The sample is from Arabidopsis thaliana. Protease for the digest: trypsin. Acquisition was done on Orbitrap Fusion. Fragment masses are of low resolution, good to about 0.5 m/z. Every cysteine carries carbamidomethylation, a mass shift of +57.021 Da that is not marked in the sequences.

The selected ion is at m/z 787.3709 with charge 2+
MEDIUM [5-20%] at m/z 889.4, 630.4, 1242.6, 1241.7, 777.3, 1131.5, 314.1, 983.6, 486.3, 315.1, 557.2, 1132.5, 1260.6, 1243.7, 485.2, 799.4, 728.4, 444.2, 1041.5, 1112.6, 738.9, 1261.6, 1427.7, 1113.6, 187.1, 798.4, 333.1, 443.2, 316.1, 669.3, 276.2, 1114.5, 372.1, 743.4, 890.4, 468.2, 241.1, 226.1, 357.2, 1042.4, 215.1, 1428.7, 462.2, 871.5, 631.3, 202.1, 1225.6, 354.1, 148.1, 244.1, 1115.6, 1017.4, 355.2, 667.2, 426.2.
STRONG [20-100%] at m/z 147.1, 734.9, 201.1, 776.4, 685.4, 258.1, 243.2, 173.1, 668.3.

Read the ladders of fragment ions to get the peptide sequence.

Given a precursor m/z of 787.3709 and a charge of 2+, the neutral mass equals 1572.727 Da.

y series | from C-terminus | start H2O + H+ (19.018):
y1 147.1: +128.1 = K/Q
y2 276.2: +129.1 = E
y3 333.1: +56.9 = G
y4 462.2: +129.1 = E
y 776.4: +314.2 = a mass that would fit K/Q + W
y 889.4: +113.0 = L/I
y 1017.4: +128.0 = K/Q
y 1131.5: +114.1 = N
y 1260.6: +129.1 = E
Gap between the last y ion and the whole peptide (MH+): 313.1 = a gap that this step does not resolve

b series, read from the N-terminus, starting from a proton (1.007):
b2 201.1: +200.1 = a mass that would fit A + E, or L/I + S, or T + V
b3 314.1: +113.0 = L/I
b4 443.2: +129.1 = E
b5 557.2: +114.0 = N
b6 685.4: +128.2 = K/Q
b7 798.4: +113.0 = L/I
b9 1041.5: +243.1 = a mass that would fit D + K/Q, or E + N, or G + W, or R + S
b10 1112.6: +71.1 = A
b11 1241.7: +129.1 = E
b 1427.7: +186.0 = a mass that would fit W, or A + D, or E + G, or S + V
Gap between the last b ion and the whole peptide (MH+, less water): 128.0 = K/Q

Together the steps give {200.1}LEN(K/Q)L{243.1}AEGE(K/Q), with each open stretch written as its mass. Mass does not tell L from I, so L stands for either.

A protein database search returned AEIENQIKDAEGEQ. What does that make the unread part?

200.1 = AE (calculated 200.080)
243.1 = KD (calculated 243.122)
Total: 1572.727 Da calculated, 1572.727 Da from the precursor.

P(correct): 0.99
Peak annotations:
  147.1 y1+
  173.1 a2+
  201.1 b2+
  258.1 y2-H2O+
  276.2 y2+
  314.1 b3+
  333.1 y3+
  426.2 b4-NH3+
  443.2 b4+
  444.2 y4-H2O+
  462.2 y4+
  557.2 b5+
  667.2 b6-H2O+
  668.3 b6-NH3+
  669.3 b6-NH3+ iso1
  685.4 b6+
  776.4 y7+
  777.3 y7+ iso1
  798.4 b7+
  871.5 y8-H2O+
  889.4 y8+
  890.4 y8+ iso1
  1017.4 y9+
  1041.5 b9+
  1042.4 b9+ iso1
  1112.6 b10+
  1131.5 y10+
  1132.5 y10+ iso1
  1241.7 b11+
  1260.6 y11+
  1261.6 y11+ iso1
  1427.7 b13+
  1428.7 b13+ iso1